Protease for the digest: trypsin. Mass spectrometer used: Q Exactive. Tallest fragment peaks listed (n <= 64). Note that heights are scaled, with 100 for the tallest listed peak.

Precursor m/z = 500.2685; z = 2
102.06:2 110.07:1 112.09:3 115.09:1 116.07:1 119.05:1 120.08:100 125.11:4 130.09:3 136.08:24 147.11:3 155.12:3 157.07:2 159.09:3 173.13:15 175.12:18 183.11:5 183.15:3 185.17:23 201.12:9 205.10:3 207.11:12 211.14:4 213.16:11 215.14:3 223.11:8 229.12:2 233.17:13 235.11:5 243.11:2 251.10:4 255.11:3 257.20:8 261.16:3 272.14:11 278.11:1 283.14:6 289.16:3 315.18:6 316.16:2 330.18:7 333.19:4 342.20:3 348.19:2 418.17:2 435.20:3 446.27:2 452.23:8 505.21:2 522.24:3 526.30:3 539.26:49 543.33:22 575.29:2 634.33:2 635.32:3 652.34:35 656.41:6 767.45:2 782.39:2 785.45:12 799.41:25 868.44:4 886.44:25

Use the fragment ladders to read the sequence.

The precursor ion (m/z 500.2685, charge 2+) has a neutral mass of 998.522 Da.

The y series goes from the C-terminus, and its starting value is water plus a proton (19.018):
y1 175.12: +156.10 = R
y2 289.16: +114.04 = N
y3 452.23: +163.07 = Y
y4 539.26: +87.03 = S
y5 652.34: +113.08 = L/I
y6 799.41: +147.07 = F
y7 886.44: +87.03 = S
What remains between the final y ion and the whole peptide (MH+)? 113.09 = L/I

b series, N-terminal residue first, counted from a proton (1.007):
b2 201.12: +200.11 = a mass that would fit L/I + S, or T + V
b3 348.19: +147.07 = F

Result: LSFLSYNR, 998.519 Da (calculated). The mass differences alone cannot distinguish L from I.

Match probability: 99%
Annotated peaks: 112.09 = imm(R-NH3) | 120.08 = imm(F) | 136.08 = imm(Y) | 173.13 = a2 | 175.12 = y1 | 183.11 = b2-H2O | 201.12 = b2 | 207.11 = SF-CO internal | 223.11 = SY-CO internal | 233.17 = FL-CO internal | 235.11 = SF internal | 251.10 = SY internal | 261.16 = FL internal | 272.14 = y2-NH3 | 278.11 = YN internal | 289.16 = y2 | 330.18 = b3-H2O | 348.19 = b3 | 435.20 = y3-NH3 | 452.23 = y3 | 522.24 = y4-NH3 | 539.26 = y4 | 634.33 = y5-H2O | 652.34 = y5 | 782.39 = y6-NH3 | 799.41 = y6 | 868.44 = y7-H2O | 886.44 = y7
Probable co-eluting peptide: LVELPLTGR [z=2] - 213.16 = b2 | 333.19 = y3 | 342.20 = b3 | 446.27 = y4 | 543.33 = y5 | 656.41 = y6 | 785.45 = y7